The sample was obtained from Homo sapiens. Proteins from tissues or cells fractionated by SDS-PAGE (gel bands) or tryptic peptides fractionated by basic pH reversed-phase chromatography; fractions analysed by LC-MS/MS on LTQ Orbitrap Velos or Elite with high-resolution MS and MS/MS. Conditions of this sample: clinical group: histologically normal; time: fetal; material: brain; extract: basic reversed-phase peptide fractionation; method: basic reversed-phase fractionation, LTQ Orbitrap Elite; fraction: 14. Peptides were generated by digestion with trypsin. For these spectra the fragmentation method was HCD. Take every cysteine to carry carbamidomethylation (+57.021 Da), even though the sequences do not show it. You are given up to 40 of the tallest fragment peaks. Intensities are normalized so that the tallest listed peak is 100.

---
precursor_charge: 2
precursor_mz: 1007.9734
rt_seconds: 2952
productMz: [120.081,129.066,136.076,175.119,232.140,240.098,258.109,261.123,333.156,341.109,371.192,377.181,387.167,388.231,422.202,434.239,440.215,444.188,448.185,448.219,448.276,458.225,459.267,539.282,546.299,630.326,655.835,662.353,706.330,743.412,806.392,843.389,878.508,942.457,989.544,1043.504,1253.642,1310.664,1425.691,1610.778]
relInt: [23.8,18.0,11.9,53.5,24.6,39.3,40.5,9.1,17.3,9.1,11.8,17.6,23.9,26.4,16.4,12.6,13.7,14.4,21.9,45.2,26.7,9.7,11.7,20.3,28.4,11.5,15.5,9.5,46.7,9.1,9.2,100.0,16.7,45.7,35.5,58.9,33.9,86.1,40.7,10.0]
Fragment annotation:
- 175.119: y1
- 232.140: y2
- 388.231: y4
- 459.267: y5
- 546.299: y6
- 706.330: y7
- 843.389: y8
- 942.457: y9
- 1043.504: y10
- 1253.642: y12
- 1310.664: y13
- 655.835: y13(2+)
- 1425.691: y14
- 1610.778: y16
- 258.109: b2
- 240.098: b2-H2O
- 387.167: b3-H2O
- 444.188: b4-H2O
- 377.181: a3
- 129.066: AG internal
- 333.156: QFG internal
- 448.185: FGQD internal
- 120.081: imm F
Top hit: EQFGQDGPITVHCSAGVGR, near certain, 99%
Modifications: only the fixed ones
Elemental formula: C84H131N27O29S
Theoretical neutral mass: 2013.9327 Da
Bond coverage: 14 of 18
Taxon: Homo sapiens